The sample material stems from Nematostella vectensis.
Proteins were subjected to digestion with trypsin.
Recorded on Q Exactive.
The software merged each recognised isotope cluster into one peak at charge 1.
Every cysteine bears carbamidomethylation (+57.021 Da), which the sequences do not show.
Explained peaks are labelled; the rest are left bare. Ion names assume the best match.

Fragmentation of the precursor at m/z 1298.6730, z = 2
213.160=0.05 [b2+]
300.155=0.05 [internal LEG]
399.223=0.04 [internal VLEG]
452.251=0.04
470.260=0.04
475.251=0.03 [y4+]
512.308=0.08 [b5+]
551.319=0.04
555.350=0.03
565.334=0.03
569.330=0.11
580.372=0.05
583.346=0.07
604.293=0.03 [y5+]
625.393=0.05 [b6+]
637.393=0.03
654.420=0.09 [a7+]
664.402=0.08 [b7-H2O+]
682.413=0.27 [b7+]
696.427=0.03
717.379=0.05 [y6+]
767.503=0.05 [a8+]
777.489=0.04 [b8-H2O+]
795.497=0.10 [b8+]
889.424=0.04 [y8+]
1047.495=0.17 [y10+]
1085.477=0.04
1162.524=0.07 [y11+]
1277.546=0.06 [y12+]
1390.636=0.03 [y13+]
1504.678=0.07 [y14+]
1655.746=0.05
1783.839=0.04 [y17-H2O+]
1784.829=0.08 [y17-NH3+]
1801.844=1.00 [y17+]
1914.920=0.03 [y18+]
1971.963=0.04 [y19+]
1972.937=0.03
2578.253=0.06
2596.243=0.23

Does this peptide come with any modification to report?
No modification to report.

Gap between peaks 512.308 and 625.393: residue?
The step is 113.085; leucine or isoleucine (L/I) has residue mass 113.084 and matches it.

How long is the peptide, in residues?
25 residues long.

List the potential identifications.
{"IVLEGLGIPSLNIDDGTGDIENVDK": "99%"}

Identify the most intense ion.
That's y17+ at m/z 1801.844, in other words the last 17 residues (PSLNIDDGTGDIENVDK), charge 1+.

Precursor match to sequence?
m/z calculated: 1298.6712. Resulting error: +1.3 ppm.